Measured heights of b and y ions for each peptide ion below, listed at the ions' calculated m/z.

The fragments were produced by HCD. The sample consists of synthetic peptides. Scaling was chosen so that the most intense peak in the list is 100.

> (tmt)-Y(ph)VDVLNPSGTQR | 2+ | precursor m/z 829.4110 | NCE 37
[175.119, 49] [y1]
[303.178, 12] [y2]
[380.191, 1] [y7^2]
[404.225, 6] [y3]
[461.247, 13] [y4]
[473.200, 51] [b1]
[548.279, 5] [y5]
[572.268, 14] [b2]
[645.331, 58] [y6]
[687.295, 100] [b3]
[759.374, 28] [y7]
[786.364, 44] [b4]
[872.458, 23] [y8]
[899.448, 26] [b5]
[971.527, 40] [y9]
[1013.491, 38] [b6]
[1086.554, 11] [y10]
[1185.622, 10] [y11]
[1483.703, 6] [b11]

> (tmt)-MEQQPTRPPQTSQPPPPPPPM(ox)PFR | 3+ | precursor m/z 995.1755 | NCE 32
[175.119, 4] [y1]
[361.211, 13] [b1]
[429.221, 4] [y7^2]
[477.747, 9] [y8^2]
[490.253, 17] [b2]
[526.273, 17] [y9^2]
[550.790, 9] [b7^2]
[574.800, 13] [y10^2]
[618.312, 9] [b3]
[623.326, 22] [y11^2]
[746.370, 17] [b4]
[805.912, 13] [b12^2]
[857.434, 9] [y7]
[869.941, 100] [b13^2]
[918.467, 35] [b14^2]
[954.487, 9] [y8]
[966.994, 17] [b15^2]
[1015.520, 9] [b16^2]
[1051.539, 13] [y9]
[1064.046, 4] [b17^2]
[1100.572, 9] [b7]
[1119.578, 4] [y20^2]
[1148.592, 9] [y10]
[1245.645, 9] [y11]
[1373.703, 4] [y12]
[1738.874, 17] [b13]

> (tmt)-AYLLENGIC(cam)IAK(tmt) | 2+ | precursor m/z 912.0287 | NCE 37
[301.207, 72] [b1]
[376.276, 68] [y1]
[447.313, 54] [y2]
[464.271, 100] [b2]
[560.397, 21] [y3]
[577.355, 88] [b3]
[690.439, 49] [b4]
[720.428, 47] [y4]
[819.481, 40] [b5]
[833.512, 10] [y5]
[890.533, 25] [y6]
[933.524, 21] [b6]
[990.546, 32] [b7]
[1004.576, 27] [y7]
[1103.630, 18] [b8]
[1133.619, 23] [y8]
[1246.703, 20] [y9]
[1263.661, 13] [b9]
[1359.787, 9] [y10]
[1376.745, 5] [b10]
[1447.782, 5] [b11]
[1522.850, 7] [y11]

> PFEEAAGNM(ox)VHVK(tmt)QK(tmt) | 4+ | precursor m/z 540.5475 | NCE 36
[245.128, 38] [b2]
[366.578, 11] [y5^3]
[374.171, 16] [b3]
[376.276, 39] [y1]
[399.601, 2] [y6^3]
[431.300, 57] [y3^2]
[448.613, 4] [y7^3]
[480.834, 55] [y4^2]
[486.627, 5] [y8^3]
[503.214, 8] [b4]
[504.334, 13] [y2]
[505.634, 17] [y9^3]
[529.313, 24] [y10^3]
[549.363, 100] [y5^2]
[552.992, 24] [y11^3]
[574.251, 2] [b5]
[596.006, 12] [y12^3]
[598.898, 35] [y6^2]
[639.021, 13] [y13^3]
[688.043, 5] [y14^3]
[729.437, 7] [y8^2]
[757.948, 28] [y9^2]
[793.466, 22] [y10^2]
[828.985, 14] [y11^2]
[893.506, 9] [y12^2]
[960.661, 5] [y4]
[1097.719, 5] [y5]

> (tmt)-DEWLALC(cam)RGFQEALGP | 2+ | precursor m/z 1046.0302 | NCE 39
[116.071, 34] [y1]
[173.092, 55] [y2]
[286.176, 4] [y3]
[345.197, 91] [b1]
[474.240, 100] [b2]
[637.332, 9] [b8^2]
[660.319, 65] [b3]
[665.842, 4] [b9^2]
[739.377, 6] [b10^2]
[773.403, 57] [b4]
[803.406, 21] [b11^2]
[844.440, 68] [b5]
[867.927, 90] [b12^2]
[903.446, 58] [b13^2]
[957.524, 33] [b6]
[959.988, 19] [b14^2]
[974.505, 7] [y9]
[988.499, 18] [b15^2]
[1117.555, 10] [b7]
[1134.536, 11] [y10]
[1318.657, 21] [y12]
[1431.741, 12] [y13]
[1617.821, 13] [y14]
[1734.847, 3] [b12]
[1746.863, 7] [y15]

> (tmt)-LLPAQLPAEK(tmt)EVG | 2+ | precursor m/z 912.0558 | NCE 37
[343.254, 100] [b1]
[456.338, 87] [b2]
[624.428, 9] [b4]
[661.408, 17] [y4]
[752.487, 21] [b5]
[790.451, 8] [y5]
[825.006, 7] [b11^2]
[861.488, 4] [y6]
[865.571, 16] [b6]
[958.541, 57] [y7]
[1071.625, 12] [y8]
[1199.683, 5] [y9]
[1367.773, 25] [y11]
[1480.857, 4] [y12]

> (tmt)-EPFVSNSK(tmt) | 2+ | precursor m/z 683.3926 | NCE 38
[359.213, 100] [b1]
[376.276, 15] [y1]
[456.266, 7] [b2]
[463.308, 15] [y2]
[504.290, 4] [y7^2]
[577.351, 15] [y3]
[603.334, 15] [b3]
[664.383, 45] [y4]
[702.402, 14] [b4]
[763.451, 17] [y5]
[789.434, 5] [b5]
[903.477, 3] [b6]
[910.520, 9] [y6]
[1007.572, 61] [y7]

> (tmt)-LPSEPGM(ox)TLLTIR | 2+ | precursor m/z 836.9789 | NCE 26
[175.119, 8] [y1]
[288.203, 1] [y2]
[343.254, 100] [b1]
[389.251, 2] [y3]
[440.307, 1] [b2]
[502.335, 1] [y4]
[527.339, 2] [b3]
[615.419, 2] [y5]
[656.382, 20] [b4]
[665.855, 10] [y12^2]
[1017.576, 13] [y9]
[1284.707, 1] [b10]
[1330.703, 35] [y12]
[1498.839, 1] [b12]

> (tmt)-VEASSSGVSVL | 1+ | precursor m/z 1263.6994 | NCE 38
[231.170, 2] [y2]
[329.239, 57] [b1]
[458.281, 100] [b2]
[529.318, 51] [b3]
[616.350, 44] [b4]
[703.382, 26] [b5]
[790.414, 24] [b6]
[847.436, 60] [b7]
[946.504, 25] [b8]
[1033.536, 20] [b9]
[1132.605, 2] [b10]

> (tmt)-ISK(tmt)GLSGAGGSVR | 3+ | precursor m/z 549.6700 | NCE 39
[175.119, 100] [y1]
[274.187, 6] [y2]
[343.254, 30] [b1]
[361.219, 2] [y3]
[394.276, 14] [b3^2]
[418.241, 4] [y4]
[422.786, 17] [b4^2]
[430.286, 9] [b2]
[475.262, 9] [y5]
[479.328, 19] [b5^2]
[522.845, 15] [b6^2]
[546.299, 6] [y6]
[551.355, 26] [b7^2]
[586.874, 19] [b8^2]
[603.321, 15] [y7]
[609.362, 9] [y11^2]
[615.385, 23] [b9^2]
[643.895, 49] [b10^2]
[652.878, 57] [y12^2]
[687.411, 49] [b11^2]
[690.353, 22] [y8]
[736.945, 24] [b12^2]
[803.437, 5] [y9]
[860.458, 14] [y10]

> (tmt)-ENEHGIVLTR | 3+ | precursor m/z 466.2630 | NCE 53
[175.119, 63] [y1]
[276.167, 15] [y2]
[359.213, 100] [b1]
[370.182, 26] [b4^2]
[389.251, 11] [y3]
[398.693, 11] [b5^2]
[473.256, 85] [b2]
[488.319, 15] [y4]
[602.298, 52] [b3]
[658.425, 11] [y6]

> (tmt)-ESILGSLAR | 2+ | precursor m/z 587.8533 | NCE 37
[175.119, 45] [y1]
[246.156, 4] [y2]
[359.213, 18] [b1]
[446.245, 18] [b2]
[503.294, 11] [y5]
[559.329, 37] [b3]
[616.378, 14] [y6]
[672.413, 23] [b4]
[729.434, 34] [b5]
[816.466, 100] [b6]
[929.551, 18] [b7]
[1000.588, 17] [b8]